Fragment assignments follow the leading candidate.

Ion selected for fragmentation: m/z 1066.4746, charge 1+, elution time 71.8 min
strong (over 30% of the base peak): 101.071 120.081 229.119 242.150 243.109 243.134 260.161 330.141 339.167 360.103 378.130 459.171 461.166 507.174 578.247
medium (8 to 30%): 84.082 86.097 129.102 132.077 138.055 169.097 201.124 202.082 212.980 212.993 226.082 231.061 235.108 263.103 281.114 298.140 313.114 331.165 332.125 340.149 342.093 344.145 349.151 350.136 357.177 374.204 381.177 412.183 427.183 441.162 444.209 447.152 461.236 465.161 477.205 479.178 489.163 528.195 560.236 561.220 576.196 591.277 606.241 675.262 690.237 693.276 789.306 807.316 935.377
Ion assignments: y2 +QL (260.161); y3 +N (374.204); y4 +S (461.236); b2 +VE (229.119); b3 +D (344.145); b4 +D (459.171); b5 +F (606.241); b6 +S (693.276); b7 +N (807.316); b8 +Q (935.377); y2-H2O (242.150); y4-NH3 (444.209); y5-NH3 (591.277); b4-H2O (441.162); b6-H2O (675.262); b7-H2O (789.306); a2 (201.124); a5 (578.247); int(SNQ) (330.141); int(DFS-H2O) (332.125); int(EDD-H2O) (342.093); int(FSN) (349.151); int(DFS) (350.136); int(EDD) (360.103); int(DDF) (378.130); int(DDFS) (465.161); int(EDDF) (507.174); imm. L/I (86.097); imm. Q (101.071); imm. F (120.081)
Rank 1: VEDDFSNQL
Conf.: 99%
Calculated mass: 1065.4615 Da; Precursor mass error: +5.5 ppm; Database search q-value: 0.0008; Measured neutral mass: 1065.467 Da; Order not shown by the fragments: V1-E2

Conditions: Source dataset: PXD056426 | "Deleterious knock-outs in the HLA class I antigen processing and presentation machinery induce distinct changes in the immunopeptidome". The sample was prepared from Homo sapiens. Sample conditions: strain: HAP1; material: cultured cells; extract: HLA class I immunopeptides (W6/32 immunoprecipitation). The peptides were not produced by a protease digestion step. Measured on Q Exactive HF (HCD).